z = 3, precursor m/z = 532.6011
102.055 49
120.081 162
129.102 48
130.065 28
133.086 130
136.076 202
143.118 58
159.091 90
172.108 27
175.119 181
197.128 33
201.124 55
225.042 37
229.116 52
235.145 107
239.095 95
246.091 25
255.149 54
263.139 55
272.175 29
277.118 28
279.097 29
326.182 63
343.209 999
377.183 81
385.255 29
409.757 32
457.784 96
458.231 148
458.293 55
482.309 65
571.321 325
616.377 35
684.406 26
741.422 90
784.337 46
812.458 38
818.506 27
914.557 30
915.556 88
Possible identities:
- YVNMFEAGIIDPAR	99%
Chemical formula: C72H110N18O21S
Calculated mass: 1594.7814 Da
Error: +0.1 ppm
Bonds covered: 9 of 13
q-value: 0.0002
Protein match: Chaperonin HSP60, mitochondrial (HSP60, Q37683)
Protein positions: 499-512
Precursor neutral mass: 1594.781 Da
Peak annotations: y3+ 343.209, y5+ 571.321, immonium Y 136.076, y1+ 175.119, immonium F 120.081, y4+ 458.231, a2+ 235.145, y7+ 741.422, b3+ 377.183, y3-NH3+ 326.182, int. ID-CO 201.124, b2+ 263.139, int. ID 229.116, immonium E 102.055, b6+ 784.337, y8+ 812.458, int. FE 277.118, y3++ 172.108, y6+ 684.406, int. NM 246.091

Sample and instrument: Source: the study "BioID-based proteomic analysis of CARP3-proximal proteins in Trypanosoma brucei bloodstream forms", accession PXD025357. The origin of the sample is Trypanosoma brucei. Enzymatic digestion was performed using trypsin. The data come from Q Exactive. Multiply charged fragments may be listed at their singly charged m/z, since the data were charge-deconvoluted.